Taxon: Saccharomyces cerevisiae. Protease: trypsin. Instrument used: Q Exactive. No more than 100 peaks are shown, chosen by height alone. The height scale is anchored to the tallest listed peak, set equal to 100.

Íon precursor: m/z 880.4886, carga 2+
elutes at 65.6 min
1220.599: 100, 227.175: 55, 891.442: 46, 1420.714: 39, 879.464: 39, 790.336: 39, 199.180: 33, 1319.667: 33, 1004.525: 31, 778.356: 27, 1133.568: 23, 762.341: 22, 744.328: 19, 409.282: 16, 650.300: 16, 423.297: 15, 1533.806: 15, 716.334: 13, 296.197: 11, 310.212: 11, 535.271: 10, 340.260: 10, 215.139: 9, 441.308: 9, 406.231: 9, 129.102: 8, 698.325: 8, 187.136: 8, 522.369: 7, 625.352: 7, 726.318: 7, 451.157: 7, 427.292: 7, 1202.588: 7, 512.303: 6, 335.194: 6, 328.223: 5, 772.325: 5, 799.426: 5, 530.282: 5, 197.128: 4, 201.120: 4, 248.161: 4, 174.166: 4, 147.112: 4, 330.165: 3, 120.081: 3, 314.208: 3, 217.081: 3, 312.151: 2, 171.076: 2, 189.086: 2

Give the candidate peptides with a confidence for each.
ILLTVSEIIQDEASTK, 0.99

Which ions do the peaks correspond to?
y1-H2O = 129.102, y1 = 147.112, internal ST-H2O = 171.076, internal ST = 189.086, internal LT-H2O = 197.128, a2 = 199.180, internal LT = 215.139, internal SE = 217.081, b2 = 227.175, y2 = 248.161, internal LTV-H2O = 296.197, internal LLT-H2O = 310.212, internal LTV = 314.208, internal LLT = 328.223, internal SEI = 330.165, y3 = 335.194, b3 = 340.260, y4 = 406.231, b4-H2O = 423.297, internal LLTV = 427.292, b4 = 441.308, b5-H2O = 522.369, y5 = 535.271, y6 = 650.300, y7 = 778.356, y8 = 891.442, y9 = 1004.525, y10 = 1133.568, y11-H2O = 1202.588, y11 = 1220.599, y12 = 1319.667, y13 = 1420.714, y14 = 1533.806

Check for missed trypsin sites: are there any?
Count: 0.

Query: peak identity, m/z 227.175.
m/z 227.175 is b2: the first 2 residues (IL), charge 1+.